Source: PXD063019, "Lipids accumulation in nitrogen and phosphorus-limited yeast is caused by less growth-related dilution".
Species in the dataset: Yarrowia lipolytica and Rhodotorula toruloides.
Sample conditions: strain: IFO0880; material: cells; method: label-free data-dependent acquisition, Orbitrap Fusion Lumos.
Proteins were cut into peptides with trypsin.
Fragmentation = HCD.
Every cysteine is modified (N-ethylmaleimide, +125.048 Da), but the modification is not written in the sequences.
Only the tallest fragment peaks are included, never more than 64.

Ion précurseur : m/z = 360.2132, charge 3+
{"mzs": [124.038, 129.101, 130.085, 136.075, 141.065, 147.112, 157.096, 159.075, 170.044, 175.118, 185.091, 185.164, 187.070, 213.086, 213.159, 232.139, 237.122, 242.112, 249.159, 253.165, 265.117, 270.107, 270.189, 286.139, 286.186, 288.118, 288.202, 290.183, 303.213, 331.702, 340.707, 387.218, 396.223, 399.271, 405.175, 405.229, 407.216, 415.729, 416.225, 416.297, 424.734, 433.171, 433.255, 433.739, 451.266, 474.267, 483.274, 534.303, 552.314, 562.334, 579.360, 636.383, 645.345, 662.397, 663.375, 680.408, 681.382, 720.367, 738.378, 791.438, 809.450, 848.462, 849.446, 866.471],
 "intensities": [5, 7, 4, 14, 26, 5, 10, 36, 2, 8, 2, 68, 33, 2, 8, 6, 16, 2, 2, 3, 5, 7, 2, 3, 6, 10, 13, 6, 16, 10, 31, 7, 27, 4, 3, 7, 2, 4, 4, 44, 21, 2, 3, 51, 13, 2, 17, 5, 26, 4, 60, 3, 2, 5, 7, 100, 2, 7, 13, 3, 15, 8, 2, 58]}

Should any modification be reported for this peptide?
No reportable modification.

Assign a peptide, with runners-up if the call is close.
LVGETYIRK
Confidence in the match: 0.99

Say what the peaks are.
  129.101 y1-H2O
  130.085 y1-NH3
  136.075 imm(Y)
  147.112 y1
  157.096 internal VG
  159.075 internal GE-CO
  185.164 a2
  187.070 internal GE
  213.159 b2
  237.122 internal TY-CO
  265.117 internal TY
  270.107 internal GET-H2O
  286.139 internal VGE
  286.186 y2-NH3
  288.118 internal GET
  290.183 y4++
  303.213 y2
  331.702 y5-H2O++
  340.707 y5++
  396.223 y6-H2O++
  399.271 y3-NH3
  405.229 y6++
  416.297 y3
  424.734 y7-H2O++
  433.255 internal YIR
  433.739 y7++
  474.267 y8-H2O++
  483.274 y8++
  534.303 internal TYIR
  562.334 y4-NH3
  579.360 y4
  662.397 y5-H2O
  663.375 y5-NH3
  680.408 y5
  791.438 y6-H2O
  809.450 y6
  848.462 y7-H2O
  849.446 y7-NH3
  866.471 y7

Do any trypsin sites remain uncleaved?
1 in total, after R8.